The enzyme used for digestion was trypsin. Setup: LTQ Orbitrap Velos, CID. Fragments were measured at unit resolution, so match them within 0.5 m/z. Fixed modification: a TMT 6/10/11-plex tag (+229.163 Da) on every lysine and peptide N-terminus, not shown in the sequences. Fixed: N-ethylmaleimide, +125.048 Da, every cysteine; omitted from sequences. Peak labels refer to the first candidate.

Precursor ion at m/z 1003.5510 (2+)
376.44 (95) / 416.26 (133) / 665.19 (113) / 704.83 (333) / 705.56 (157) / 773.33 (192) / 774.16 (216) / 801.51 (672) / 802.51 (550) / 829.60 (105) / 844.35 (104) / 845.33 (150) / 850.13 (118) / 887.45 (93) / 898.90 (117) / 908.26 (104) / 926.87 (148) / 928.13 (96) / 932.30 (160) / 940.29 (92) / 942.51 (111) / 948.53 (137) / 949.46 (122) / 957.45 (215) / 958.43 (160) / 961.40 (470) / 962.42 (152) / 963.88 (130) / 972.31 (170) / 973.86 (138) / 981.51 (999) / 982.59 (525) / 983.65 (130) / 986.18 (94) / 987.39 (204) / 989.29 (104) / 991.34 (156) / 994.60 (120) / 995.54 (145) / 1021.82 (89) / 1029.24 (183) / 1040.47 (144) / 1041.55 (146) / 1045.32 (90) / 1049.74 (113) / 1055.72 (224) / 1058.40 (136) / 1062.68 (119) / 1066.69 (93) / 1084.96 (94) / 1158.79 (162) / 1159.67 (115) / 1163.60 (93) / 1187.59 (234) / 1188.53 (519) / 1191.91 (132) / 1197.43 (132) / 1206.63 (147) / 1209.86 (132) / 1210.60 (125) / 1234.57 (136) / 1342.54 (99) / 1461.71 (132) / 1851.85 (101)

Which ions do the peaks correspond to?
801.51 y6; 1187.59 b9-H2O; 957.45 b7; 773.33 b5; 958.43 b7 isotope; 1040.47 b8-H2O; 948.53 y7; 1058.40 b8; 416.26 b2; 1461.71 y12; 994.60 p-H2O++; 1049.74 y8; 844.35 b6; 376.44 y1

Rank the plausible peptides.
ADEVEALTFPPSSGK
Assignment confidence: near certain

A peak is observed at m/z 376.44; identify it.
At m/z 376.44: y1, corresponding to the last residue (K), charge 1+.

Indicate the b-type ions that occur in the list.
b2, b5, b6, b7 and b8.

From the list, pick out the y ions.
y1, y6, y7, y8 and y12.